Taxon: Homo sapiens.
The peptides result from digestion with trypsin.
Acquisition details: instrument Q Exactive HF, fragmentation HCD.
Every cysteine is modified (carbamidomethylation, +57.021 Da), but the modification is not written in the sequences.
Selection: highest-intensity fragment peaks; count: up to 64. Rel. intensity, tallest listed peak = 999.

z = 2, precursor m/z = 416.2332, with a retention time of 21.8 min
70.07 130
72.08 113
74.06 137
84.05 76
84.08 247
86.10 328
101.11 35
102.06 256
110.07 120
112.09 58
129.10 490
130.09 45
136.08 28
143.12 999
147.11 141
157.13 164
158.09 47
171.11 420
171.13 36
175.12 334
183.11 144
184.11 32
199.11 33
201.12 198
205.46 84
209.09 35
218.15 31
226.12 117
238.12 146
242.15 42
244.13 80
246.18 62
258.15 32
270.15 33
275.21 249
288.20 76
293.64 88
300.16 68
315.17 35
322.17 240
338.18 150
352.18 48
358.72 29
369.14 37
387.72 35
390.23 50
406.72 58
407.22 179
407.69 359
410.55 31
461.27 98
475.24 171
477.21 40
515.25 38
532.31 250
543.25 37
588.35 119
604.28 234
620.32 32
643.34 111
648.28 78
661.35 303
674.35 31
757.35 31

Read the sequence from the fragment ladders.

Neutral mass 830.452 Da (precursor m/z 416.2332, 2+).

With water plus a proton (19.018) as the starting point, the y ladder from the C-terminus reads:
y1 147.11: +128.09 = K
y2 275.21: +128.10 = K
y3 390.23: +115.02 = D
y4 461.27: +71.04 = A
y5 532.31: +71.04 = A
y6 661.35: +129.04 = E
Going from the last y ion to the whole peptide (MH+): 170.11 = a mass that would fit A + V, or G + L/I

b ladder as read from the N-terminus, with a proton (1.007) as the base:
b2 171.11: +170.10 = a mass that would fit A + V, or G + L/I
b3 300.16: +129.05 = E

Combined: <170.10>EAADKK. These steps give only the mass of each gap.

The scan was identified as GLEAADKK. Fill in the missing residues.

GL weighs 170.106, for the gap of 170.10.
Peptide mass: 830.450 Da (calculated).

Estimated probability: 0.99
Peak annotations: [(84.05, "immonium E-H2O"), (84.08, "immonium K-NH3"), (86.10, "immonium L/I"), (101.11, "immonium K"), (102.06, "immonium E"), (129.10, "y1-H2O"), (130.09, "y1-NH3"), (143.12, "a2"), (147.11, "y1"), (171.11, "b2"), (258.15, "y5-NH3 2+"), (275.21, "y2"), (300.16, "b3"), (315.17, "internal-ADK"), (322.17, "y6-H2O 2+"), (387.72, "y7 2+"), (390.23, "y3"), (461.27, "y4"), (532.31, "y5"), (643.34, "y6-H2O"), (661.35, "y6")]